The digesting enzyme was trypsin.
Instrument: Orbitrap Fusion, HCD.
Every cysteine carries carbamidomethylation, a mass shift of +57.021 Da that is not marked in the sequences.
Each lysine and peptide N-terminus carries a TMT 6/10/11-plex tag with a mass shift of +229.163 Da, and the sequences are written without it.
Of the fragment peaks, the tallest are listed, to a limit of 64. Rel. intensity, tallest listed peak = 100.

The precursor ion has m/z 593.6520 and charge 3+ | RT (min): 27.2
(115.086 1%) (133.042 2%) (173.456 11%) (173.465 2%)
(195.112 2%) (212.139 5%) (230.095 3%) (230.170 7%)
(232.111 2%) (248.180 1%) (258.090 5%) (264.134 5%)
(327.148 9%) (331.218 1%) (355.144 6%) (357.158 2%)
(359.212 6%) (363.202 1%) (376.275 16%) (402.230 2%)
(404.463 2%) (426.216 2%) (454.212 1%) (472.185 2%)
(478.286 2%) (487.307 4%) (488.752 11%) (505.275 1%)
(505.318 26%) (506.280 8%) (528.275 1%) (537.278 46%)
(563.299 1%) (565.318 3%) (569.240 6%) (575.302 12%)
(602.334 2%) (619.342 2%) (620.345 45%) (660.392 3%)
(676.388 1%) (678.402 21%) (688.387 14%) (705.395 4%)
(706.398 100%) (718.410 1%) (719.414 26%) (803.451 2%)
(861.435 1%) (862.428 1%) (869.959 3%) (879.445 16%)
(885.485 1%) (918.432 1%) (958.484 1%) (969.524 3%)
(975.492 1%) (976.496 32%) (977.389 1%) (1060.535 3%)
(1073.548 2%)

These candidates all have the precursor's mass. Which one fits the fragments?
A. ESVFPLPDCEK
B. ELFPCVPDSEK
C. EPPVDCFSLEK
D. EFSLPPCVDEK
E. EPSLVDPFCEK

EFSLPPCVDEK, labeled D.

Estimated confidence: 0.99
Explained peaks: [(133.042, "C(cam) immonium"), (195.112, "int(PP)"), (230.095, "int(PC-CO)"), (230.170, "whole tag"), (258.090, "int(PC)"), (331.218, "a1"), (355.144, "int(PPC)"), (357.158, "int(PCV)"), (359.212, "b1"), (376.275, "y1"), (454.212, "int(PPCV)"), (472.185, "int(PCVD)"), (478.286, "a2"), (487.307, "y2-H2O"), (488.752, "y6 2+"), (505.318, "y2"), (506.280, "b2"), (528.275, "y7-H2O 2+"), (537.278, "y7 2+"), (565.318, "a3"), (569.240, "int(PPCVD)"), (575.302, "b3-H2O"), (602.334, "y3-H2O"), (620.345, "y3"), (678.402, "a4"), (688.387, "b4-H2O"), (706.398, "b4"), (719.414, "y4"), (803.451, "b5"), (861.435, "y5-H2O"), (879.445, "y5"), (958.484, "y6-H2O"), (976.496, "y6"), (1060.535, "b7"), (1073.548, "y7")]